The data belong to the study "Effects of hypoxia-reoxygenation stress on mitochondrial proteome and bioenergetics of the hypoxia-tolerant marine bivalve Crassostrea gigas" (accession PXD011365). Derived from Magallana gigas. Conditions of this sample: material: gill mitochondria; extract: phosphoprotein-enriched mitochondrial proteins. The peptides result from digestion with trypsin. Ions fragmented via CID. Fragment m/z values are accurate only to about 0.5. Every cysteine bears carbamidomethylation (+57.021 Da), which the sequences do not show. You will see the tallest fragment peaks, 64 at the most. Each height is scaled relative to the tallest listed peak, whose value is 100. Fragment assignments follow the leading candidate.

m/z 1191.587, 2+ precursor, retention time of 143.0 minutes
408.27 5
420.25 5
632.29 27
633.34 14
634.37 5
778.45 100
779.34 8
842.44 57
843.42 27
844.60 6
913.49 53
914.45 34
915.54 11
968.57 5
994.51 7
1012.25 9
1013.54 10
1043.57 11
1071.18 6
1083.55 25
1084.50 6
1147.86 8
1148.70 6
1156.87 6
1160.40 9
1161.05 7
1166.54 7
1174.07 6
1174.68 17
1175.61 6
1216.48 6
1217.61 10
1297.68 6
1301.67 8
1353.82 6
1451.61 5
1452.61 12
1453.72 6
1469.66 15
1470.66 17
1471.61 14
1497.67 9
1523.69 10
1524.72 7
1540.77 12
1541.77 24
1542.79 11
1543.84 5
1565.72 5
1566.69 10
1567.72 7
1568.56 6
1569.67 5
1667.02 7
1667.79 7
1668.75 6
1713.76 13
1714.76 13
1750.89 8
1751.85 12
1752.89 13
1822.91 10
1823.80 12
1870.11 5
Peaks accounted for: 420.25 [y3 +ICK], 632.29 [y5 +PD], 842.44 [y7 +PL], 913.49 [y8 +A], 1565.72 [y14], 1166.54 [b11], 1469.66 [b14 +GFV], 1540.77 [b15 +A], 1750.89 [b17 +PL], 994.51 [y9-H2O], 1451.61 [b14-H2O], 1523.69 [b15-NH3], 633.34 [y5 iso1], 843.42 [y7 iso1], 914.45 [y8 iso1], 1470.66 [b14 iso1], 1524.72 [b15-NH3 iso1]
Rank 1: LIATDGVFSM[Oxidation]DGFVAPLPDICK
ID confidence: probable, 90%
Modifications: oxidation on M10 | Chemical formula: C107H168N24O33S2 | Monoisotopic mass: 2381.1647 Da | Share of listed intensity explained: 38% | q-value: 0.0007 | Measured neutral mass: 2381.159 Da